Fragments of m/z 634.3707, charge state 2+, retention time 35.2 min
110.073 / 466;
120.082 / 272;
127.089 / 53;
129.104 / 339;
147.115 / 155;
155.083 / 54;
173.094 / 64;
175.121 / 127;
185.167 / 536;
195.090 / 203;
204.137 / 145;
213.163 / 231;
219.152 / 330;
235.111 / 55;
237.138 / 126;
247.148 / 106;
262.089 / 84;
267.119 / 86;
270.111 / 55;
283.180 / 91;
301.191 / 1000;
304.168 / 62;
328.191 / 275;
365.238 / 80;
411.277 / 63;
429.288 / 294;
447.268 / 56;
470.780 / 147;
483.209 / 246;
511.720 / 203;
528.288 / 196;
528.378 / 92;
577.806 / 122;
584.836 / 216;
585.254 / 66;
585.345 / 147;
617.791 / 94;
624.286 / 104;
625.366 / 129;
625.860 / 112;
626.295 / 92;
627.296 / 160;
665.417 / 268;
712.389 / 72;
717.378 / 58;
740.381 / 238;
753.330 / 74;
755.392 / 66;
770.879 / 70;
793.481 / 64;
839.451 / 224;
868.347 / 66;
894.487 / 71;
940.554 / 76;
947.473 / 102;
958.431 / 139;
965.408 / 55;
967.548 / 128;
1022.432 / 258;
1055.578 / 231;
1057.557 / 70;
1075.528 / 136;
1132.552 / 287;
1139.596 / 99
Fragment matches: 147.115 (y1+ +K) | 204.137 (y2+ +G) | 301.191 (y3+ +P) | 429.288 (y4+ +K) | 665.417 (y6+ +HV) | 793.481 (y7+ +Q) | 940.554 (y8+ +F) | 470.780 (y8++) | 1055.578 (y9+ +D) | 528.288 (y9++) | 584.836 (y10++ +L) | 213.163 (b2+ +VL) | 328.191 (b3+ +D) | 740.381 (b6+ +FQH) | 839.451 (b7+ +V) | 967.548 (b8+ +K) | 129.104 (y1-H2O+) | 283.180 (y3-H2O+) | 411.277 (y4-H2O+) | 185.167 (a2+) | 712.389 (a6+) | 625.366 (precursor-H2O++) | 625.860 (precursor-NH3++) | 127.089 (int(PG-CO)) | 155.083 (int(PG)) | 237.138 (int(HV)) | 110.073 (Imm-H) | 120.082 (Imm-F)
Interpretation: VLDFQHVKPGK
Confidence: confident
Other contenders: none close
Modifications: none; Bonds covered: 10 of 10; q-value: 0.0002; Precursor neutral mass: 1266.727 Da
Probable second peptide in the scan: VFGPDETM[Oxidation]SNR, charge 2, m/z 634.79; its peaks: 175.121 (y1+) | 247.148 (b2+) | 304.168 (b3+) | 624.286 (y5+) | 753.330 (y6+) | 965.408 (y8+) | 1022.432 (y9+)

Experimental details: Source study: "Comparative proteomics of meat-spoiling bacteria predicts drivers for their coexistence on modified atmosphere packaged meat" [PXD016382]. The sample: material: bacterial cells; medium: meat simulation medium; time: exponential growth phase. The protease here was trypsin. Recorded with HCD fragmentation (instrument: Q Exactive HF-X).